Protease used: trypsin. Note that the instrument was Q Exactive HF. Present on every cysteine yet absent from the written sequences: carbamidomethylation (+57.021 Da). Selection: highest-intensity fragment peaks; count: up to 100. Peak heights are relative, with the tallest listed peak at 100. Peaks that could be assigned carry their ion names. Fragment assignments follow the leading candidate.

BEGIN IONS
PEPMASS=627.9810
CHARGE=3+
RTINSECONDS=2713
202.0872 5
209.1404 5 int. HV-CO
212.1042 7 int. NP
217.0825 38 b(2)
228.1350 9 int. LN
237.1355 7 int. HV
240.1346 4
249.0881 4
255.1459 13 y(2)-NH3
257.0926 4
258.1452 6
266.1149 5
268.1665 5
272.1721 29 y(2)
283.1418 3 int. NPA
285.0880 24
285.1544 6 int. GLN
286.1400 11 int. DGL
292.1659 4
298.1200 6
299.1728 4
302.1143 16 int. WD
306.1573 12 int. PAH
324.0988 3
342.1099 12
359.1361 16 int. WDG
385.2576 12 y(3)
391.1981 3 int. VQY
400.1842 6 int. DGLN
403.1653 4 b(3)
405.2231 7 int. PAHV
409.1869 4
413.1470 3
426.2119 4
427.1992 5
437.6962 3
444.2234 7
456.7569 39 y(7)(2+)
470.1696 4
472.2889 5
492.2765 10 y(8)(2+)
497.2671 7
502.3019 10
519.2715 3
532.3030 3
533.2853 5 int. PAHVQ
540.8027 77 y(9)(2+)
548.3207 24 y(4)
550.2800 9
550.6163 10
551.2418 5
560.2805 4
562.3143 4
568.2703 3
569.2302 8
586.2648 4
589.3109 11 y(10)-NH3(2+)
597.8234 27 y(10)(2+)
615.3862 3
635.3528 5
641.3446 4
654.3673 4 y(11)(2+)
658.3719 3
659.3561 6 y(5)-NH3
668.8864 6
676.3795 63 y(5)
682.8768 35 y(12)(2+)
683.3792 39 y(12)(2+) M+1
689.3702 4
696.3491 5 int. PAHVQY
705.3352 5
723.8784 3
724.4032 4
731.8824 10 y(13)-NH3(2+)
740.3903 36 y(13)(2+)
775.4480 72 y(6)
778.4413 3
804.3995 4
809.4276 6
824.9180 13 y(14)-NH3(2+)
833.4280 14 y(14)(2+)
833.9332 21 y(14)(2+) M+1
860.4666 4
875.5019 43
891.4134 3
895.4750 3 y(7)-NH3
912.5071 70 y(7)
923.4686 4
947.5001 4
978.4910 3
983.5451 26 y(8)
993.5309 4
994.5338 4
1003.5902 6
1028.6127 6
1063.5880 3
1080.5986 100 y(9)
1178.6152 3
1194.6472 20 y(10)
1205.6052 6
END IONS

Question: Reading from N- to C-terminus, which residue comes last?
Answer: Residue: arginine (R).

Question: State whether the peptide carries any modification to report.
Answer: No reportable modification.

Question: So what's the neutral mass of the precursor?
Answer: The expression (m/z − 1.00728) × 3 evaluates to 1880.921 Da.

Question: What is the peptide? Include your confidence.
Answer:
1. SEWDGLNPAHVQYLPR | 99%

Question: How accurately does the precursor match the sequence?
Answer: Theoretical m/z 627.9796; mass error +2.2 ppm.